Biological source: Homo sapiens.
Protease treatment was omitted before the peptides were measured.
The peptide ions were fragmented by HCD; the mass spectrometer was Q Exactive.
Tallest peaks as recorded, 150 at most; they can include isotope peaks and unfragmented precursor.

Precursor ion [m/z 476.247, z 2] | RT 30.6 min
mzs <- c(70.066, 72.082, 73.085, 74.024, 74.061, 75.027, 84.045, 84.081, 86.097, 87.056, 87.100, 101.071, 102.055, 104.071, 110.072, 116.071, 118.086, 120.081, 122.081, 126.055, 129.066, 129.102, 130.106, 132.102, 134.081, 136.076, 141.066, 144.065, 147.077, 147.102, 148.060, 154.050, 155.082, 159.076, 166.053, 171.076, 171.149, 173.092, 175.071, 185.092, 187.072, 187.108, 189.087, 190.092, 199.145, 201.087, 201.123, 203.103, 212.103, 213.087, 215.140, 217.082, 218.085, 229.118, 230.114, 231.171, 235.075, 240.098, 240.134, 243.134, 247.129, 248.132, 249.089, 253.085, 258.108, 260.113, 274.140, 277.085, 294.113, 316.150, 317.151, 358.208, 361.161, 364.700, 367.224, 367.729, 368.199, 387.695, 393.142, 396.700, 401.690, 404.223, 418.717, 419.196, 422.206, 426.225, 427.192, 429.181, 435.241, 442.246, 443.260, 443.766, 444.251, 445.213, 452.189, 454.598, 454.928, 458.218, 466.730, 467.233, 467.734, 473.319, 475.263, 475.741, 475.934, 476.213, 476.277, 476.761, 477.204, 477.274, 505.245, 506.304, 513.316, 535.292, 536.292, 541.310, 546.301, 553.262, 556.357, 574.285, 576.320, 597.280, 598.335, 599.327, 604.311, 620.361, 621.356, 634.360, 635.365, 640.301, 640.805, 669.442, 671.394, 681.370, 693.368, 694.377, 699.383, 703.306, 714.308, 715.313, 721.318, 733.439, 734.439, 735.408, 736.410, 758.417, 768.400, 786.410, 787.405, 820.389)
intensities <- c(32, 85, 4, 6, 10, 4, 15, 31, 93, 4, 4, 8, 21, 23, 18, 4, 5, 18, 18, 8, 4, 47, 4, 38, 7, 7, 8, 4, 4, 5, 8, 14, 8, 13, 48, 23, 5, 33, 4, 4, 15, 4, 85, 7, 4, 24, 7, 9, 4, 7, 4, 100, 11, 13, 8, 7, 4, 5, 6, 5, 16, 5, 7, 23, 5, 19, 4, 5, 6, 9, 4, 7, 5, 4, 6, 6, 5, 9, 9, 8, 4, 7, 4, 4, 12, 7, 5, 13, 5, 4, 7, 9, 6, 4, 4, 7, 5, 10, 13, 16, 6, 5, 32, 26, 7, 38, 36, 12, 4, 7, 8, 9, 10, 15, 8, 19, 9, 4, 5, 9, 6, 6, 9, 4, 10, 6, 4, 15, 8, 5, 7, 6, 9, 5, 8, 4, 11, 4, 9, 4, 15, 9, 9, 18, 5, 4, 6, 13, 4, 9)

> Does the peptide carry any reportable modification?
Yes, report oxidation on M6.

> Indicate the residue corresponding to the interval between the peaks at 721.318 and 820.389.
With a residue mass of 99.068, valine (V) matches the gap of 99.071.

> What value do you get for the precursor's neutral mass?
The expression (m/z − 1.00728) × 2 evaluates to 950.479 Da.

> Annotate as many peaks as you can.
  132.102 y_1+ +L
  231.171 y_2+ +V
  506.304 y_4+ +KM[+15.9949]
  634.360 y_5+ +Q
  735.408 y_6+ +T
  217.082 b_2+ +SE
  574.285 b_5+ +TQK
  721.318 b_6+ +M[+15.9949]
  361.161 b_6++
  820.389 b_7+ +V
  703.306 b_6-H2O+
  401.690 b_7-H2O++
  189.087 a_2+
  358.208 internal TQK
  505.245 internal TQKM[+15.9949]
  72.082 Imm-V
  74.061 Imm-T
  84.045 Imm-E-H2O
  84.081 Imm-K-NH3
  86.097 Imm-L/I
  101.071 Imm-Q
  102.055 Imm-E
  73.085 Imm-V isotope
  87.100 Imm-L/I isotope
  190.092 a_2+ isotope
  218.085 b_2+ isotope
  635.365 y_5+ isotope
  736.410 y_6+ isotope

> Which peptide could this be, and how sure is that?
SETQKM[+15.9949]VL
Conf.: very strong
Likely interfering peptide: RDLGVGTSM[+15.9949] (2+, m/z 476.23): y_1+ 166.053, y_2+ 253.085, b_5+ 541.310, b_6+ 598.335, b_7+ 699.383, b_8+ 786.410